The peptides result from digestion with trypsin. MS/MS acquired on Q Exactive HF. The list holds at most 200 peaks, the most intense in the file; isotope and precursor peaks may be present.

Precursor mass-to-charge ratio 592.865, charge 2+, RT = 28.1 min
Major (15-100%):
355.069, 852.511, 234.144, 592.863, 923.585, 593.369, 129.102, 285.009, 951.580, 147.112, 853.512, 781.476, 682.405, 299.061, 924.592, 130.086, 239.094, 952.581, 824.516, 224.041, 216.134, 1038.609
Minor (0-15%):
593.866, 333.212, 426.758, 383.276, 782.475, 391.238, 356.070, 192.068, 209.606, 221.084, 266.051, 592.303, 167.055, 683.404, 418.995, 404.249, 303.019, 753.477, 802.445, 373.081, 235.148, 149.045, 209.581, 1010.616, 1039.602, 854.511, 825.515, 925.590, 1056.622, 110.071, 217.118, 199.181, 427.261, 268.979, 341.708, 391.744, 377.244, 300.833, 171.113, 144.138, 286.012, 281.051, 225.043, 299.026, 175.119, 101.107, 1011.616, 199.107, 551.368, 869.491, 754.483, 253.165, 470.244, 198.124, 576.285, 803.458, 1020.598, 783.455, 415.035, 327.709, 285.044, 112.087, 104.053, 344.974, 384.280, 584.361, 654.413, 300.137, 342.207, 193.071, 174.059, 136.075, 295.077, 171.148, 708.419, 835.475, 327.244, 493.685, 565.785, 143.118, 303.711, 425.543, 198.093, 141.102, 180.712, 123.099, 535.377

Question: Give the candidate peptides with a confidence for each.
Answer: LLRPAMVAVSK, very high, 99%

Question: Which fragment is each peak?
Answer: 852.511 [b8], 234.144 [y2], 592.863 [precursor^2], 923.585 [a9], 593.369 [precursor^2 M+1], 129.102 [y1-H2O], 951.580 [b9], 147.112 [y1], 853.512 [b8 M+1], 781.476 [b7], 682.405 [b6], 924.592 [a9 M+1], 130.086 [y1-NH3], 952.581 [b9 M+1], 824.516 [a8], 216.134 [y2-H2O], 1038.609 [b10], 593.866 [precursor^2 M+2], 333.212 [y3], 426.758 [b8^2], 383.276 [b3], 782.475 [b7 M+1], 391.238 [b7^2], 683.404 [b6 M+1], 404.249 [y4], 753.477 [a7], 802.445 [y8], 235.148 [y2 M+1], 1010.616 [a10], 854.511 [b8 M+2], 825.515 [a8 M+1], 925.590 [a9 M+2], 217.118 [y2-NH3], 199.181 [a2], 427.261 [b8^2 M+1], 341.708 [b6^2], 391.744 [b7^2 M+1], 171.113 [VA internal], 101.107 [imm K], 1011.616 [a10 M+1], 551.368 [b5], 754.483 [a7 M+1], 470.244 [PAMVA internal], 1020.598 [b10-H2O], 112.087 [imm R-NH3], 104.053 [imm M], 384.280 [b3 M+1], 654.413 [a6], 300.137 [PAM internal], 342.207 [b6^2 M+1], 835.475 [b8-NH3], 143.118 [VA-CO internal]

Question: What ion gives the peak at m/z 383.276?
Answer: The annotation at m/z 383.276 is b3, which stands for the first 3 residues (LLR), charge 1+.

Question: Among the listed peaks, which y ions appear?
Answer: y1, y2, y3, y4 and y8.

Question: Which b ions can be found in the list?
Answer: b3, b5, b6, b7, b8, b9 and b10.

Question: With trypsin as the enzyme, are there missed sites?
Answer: Count: 0.